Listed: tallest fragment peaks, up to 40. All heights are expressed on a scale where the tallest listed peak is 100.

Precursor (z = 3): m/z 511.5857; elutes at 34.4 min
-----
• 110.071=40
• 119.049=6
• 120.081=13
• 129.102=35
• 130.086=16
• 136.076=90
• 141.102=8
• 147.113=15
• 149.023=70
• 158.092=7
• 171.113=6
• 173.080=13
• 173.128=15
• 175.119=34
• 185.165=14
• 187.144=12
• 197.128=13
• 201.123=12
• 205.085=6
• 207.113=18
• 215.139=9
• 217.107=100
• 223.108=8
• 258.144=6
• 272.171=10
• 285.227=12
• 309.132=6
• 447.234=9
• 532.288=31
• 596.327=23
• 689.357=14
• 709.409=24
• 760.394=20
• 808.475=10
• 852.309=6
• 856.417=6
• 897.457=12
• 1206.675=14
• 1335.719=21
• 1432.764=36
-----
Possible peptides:
#1 YASLNSHAGIEQSR (prob. 0.90)
PTMs: none | Cleavages seen: 4 of 13 | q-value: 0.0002 | Protein match: non-specific serine/threonine protein kinase (A0A3Q0KUC3) | Location: 191-204 | Species: Schistosoma mansoni | Order not shown by the fragments: Y1-S6, G9-S13
Annotated peaks: [(175.119, "y1"), (689.357, "y6"), (760.394, "y7"), (897.457, "y8"), (158.092, "y1-NH3"), (207.113, "a2"), (110.071, "immonium H"), (136.076, "immonium Y")]

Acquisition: Sample from Schistosoma mansoni. Sample conditions: material: male posterior third (back end); time: adult, 45 days after mouse infection; sex: male. Proteins were subjected to digestion with trypsin.